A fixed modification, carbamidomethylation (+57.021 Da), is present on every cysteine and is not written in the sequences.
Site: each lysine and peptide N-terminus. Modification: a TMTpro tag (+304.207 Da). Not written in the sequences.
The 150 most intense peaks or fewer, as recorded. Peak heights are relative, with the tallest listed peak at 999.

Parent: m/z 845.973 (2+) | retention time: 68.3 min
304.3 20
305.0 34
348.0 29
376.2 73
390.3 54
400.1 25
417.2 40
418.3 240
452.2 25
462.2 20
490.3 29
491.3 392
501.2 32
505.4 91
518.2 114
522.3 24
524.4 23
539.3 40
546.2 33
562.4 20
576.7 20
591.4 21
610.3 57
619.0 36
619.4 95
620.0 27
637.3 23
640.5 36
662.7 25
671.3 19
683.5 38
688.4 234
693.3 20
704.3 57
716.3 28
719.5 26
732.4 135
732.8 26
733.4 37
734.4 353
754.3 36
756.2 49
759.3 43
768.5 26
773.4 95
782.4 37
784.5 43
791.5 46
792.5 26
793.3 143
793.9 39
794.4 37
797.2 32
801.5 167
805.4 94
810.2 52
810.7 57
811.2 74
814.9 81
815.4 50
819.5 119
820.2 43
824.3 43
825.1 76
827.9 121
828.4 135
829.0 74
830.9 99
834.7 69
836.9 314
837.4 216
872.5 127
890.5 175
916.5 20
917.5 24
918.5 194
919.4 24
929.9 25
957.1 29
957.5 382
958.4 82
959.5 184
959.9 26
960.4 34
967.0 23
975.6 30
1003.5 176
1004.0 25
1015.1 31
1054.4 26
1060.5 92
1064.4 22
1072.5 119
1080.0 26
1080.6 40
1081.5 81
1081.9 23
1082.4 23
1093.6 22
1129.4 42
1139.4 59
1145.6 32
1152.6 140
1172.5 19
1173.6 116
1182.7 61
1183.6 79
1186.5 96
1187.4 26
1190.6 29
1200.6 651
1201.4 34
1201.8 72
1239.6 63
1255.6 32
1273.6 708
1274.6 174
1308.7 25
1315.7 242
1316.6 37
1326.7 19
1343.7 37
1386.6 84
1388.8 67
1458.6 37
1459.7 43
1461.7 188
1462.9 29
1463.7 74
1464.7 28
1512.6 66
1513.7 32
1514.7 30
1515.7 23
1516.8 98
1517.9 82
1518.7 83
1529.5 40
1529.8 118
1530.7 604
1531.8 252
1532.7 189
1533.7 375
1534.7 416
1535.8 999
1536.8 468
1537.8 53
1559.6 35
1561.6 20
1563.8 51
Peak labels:
376.2	b1
417.2	y3
491.3	b2
501.2	y4-NH3
518.2	y4
619.4	b3
671.3	y6-NH3
688.4	y6
704.3	a4
732.4	b4
791.5	a5
801.5	y7
819.5	b5
836.9	prec-H2O²⁺
872.5	y8
890.5	b6
959.5	y9
1003.5	b7
1060.5	b8
1072.5	y10
1173.6	b9
1182.7	y11-H2O
1183.6	y11-NH3
1200.6	y11
1315.7	y12
1316.6	y12 13C
1388.8	b11
1516.8	b12
1517.9	b12 13C
Top candidate: ADQLSALGITNQR
Confidence: 99%
Modified residues: only the fixed ones
Chemical formula: C65[13C]7H124N20[15N]2O24
Explained intensity: 28%
From protein: Glycerol kinase (glpK, A0A291Q3S2)
Position in protein: 74-86
Precursor neutral mass: 1689.931 Da

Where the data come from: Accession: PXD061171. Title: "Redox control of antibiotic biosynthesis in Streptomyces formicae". The sample was prepared from Streptomyces formicae. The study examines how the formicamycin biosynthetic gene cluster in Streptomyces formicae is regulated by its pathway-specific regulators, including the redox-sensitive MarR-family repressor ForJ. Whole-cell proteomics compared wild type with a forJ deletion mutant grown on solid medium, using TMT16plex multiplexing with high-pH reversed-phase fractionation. Recorded for this sample: material: whole-cell biomass; medium: SFM agar; time: 5 days growth. The enzyme used for digestion was trypsin. MS/MS on Orbitrap Eclipse, fragmentation by CID. MS2 resolution: low (0.5 m/z tolerance).